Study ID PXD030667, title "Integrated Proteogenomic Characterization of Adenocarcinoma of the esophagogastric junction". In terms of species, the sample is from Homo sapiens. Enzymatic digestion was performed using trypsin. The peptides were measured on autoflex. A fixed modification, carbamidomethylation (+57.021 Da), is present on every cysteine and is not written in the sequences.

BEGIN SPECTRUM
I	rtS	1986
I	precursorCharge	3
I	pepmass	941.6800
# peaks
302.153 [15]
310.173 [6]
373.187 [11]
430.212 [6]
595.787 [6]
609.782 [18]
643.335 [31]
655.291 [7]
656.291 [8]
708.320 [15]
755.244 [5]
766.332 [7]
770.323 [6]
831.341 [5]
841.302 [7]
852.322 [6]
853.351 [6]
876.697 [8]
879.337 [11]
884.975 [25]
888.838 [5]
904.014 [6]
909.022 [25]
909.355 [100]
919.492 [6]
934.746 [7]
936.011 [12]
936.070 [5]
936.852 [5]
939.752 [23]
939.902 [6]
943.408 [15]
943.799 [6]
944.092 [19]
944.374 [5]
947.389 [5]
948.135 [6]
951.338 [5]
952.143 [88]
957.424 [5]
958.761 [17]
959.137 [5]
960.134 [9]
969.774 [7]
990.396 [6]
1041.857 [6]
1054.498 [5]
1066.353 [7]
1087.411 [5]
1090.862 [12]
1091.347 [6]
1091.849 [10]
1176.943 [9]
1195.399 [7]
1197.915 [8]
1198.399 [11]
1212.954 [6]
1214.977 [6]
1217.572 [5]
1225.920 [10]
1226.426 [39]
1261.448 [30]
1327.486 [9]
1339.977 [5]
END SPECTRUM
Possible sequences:
1. GLMAGGRPEGQYS[+79.9663]EDEDT[+79.9663]DTDEYK	probable
Mods: phosphorylation on S13 and phosphorylation on T18 | Molecular formula: C109H165N29O53P2S | Calculated monoisotopic mass: 2822.0303 Da | Error: -4.3 ppm | Bond coverage: 13 of 23 | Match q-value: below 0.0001 | Protein's organism: Homo sapiens | Precursor neutral mass: 2822.018 Da | Stretches of unproven order: G1-L2, G6-R7, P8-Q11, S13-D15, T20-E22, Y23-K24
Ions assigned: 643.335 [b(7)], 1261.448 [y(21) 2+], 884.975 [y(22) 3+], 909.022 [prec-H3PO4 3+], 302.153 [b(3)], 708.320 [b(14)-H3PO4 2+], 936.011 [prec-NH3 3+], 1090.862 [y(17) 2+], 373.187 [b(4)], 879.337 [b(16) 2+], 1225.920 [y(20) 2+], 1176.943 [y(20)-H3PO4 2+], 841.302 [y(21) 3+], 1195.399 [y(9)], 1066.353 [y(8)], 655.291 [y(5)], 430.212 [b(5)], 770.323 [y(6)], 1041.857 [y(17)-H3PO4 2+], 310.173 [y(2)], 853.351 [y(7)-H3PO4], 1054.498 [b(11)], 1217.572 [b(12)], 936.852 [b(17) 2+], 951.338 [y(7)]